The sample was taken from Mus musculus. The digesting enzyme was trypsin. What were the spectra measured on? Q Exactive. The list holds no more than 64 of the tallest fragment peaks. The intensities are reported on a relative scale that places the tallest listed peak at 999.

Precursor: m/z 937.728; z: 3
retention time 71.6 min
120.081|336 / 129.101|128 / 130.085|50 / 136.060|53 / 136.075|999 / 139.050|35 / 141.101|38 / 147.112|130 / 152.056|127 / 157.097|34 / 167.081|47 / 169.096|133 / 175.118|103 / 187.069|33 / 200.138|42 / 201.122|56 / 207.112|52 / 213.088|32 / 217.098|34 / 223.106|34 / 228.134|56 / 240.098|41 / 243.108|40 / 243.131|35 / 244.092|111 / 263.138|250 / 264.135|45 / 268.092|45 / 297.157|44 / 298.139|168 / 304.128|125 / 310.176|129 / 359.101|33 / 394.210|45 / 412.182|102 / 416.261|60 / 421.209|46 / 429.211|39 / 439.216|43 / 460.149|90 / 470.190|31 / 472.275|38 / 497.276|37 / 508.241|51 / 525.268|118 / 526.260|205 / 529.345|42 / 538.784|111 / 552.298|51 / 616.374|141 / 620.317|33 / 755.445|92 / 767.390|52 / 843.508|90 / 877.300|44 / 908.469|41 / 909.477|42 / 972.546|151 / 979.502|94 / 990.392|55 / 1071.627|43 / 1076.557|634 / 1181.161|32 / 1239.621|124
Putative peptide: S(ph)C(cam)ETSSQDLSFSYYPAENLIEYK (possible); or SC(cam)ETSS(ph)QDLSFSYYPAENLIEYK (unlikely); or SC(cam)ETS(ph)SQDLSFSYYPAENLIEYK (unlikely); or SC(cam)ET(ph)SSQDLSFSYYPAENLIEYK (unlikely)
Measured neutral mass: 2810.162 Da
Explained peaks, taking the likeliest candidate:
120.081|336 immonium F / 129.101|128 y1-H2O / 130.085|50 y1-NH3 / 136.060|53 none / 136.075|999 immonium Y / 139.050|35 none / 141.101|38 internal PA-CO / 147.112|130 y1 / 152.056|127 none / 157.097|34 none / 167.081|47 none / 169.096|133 internal PA / 175.118|103 none / 187.069|33 none / 200.138|42 internal NL-CO / 201.122|56 internal LS / 207.112|52 none / 213.088|32 none / 217.098|34 none / 223.106|34 none / 228.134|56 internal NL / 240.098|41 none / 243.108|40 none / 243.131|35 internal IE / 244.092|111 internal QD / 263.138|250 none / 264.135|45 none / 268.092|45 none / 297.157|44 none / 298.139|168 internal PAE / 304.128|125 none / 310.176|129 y2 / 359.101|33 b3-H3PO4 / 394.210|45 none / 412.182|102 internal PAEN / 416.261|60 none / 421.209|46 y3-H2O / 429.211|39 none / 439.216|43 y3 / 460.149|90 b4-H3PO4 / 470.190|31 none / 472.275|38 none / 497.276|37 none / 508.241|51 none / 525.268|118 internal PAENL / 526.260|205 none / 529.345|42 none / 538.784|111 y9(2+) / 552.298|51 y4 / 616.374|141 none / 620.317|33 y10(2+) / 755.445|92 none / 767.390|52 none / 843.508|90 none / 877.300|44 b8-H3PO4 / 908.469|41 y7 / 909.477|42 y7+i / 972.546|151 none / 979.502|94 y8 / 990.392|55 none / 1071.627|43 none / 1076.557|634 y9 / 1181.161|32 none / 1239.621|124 y10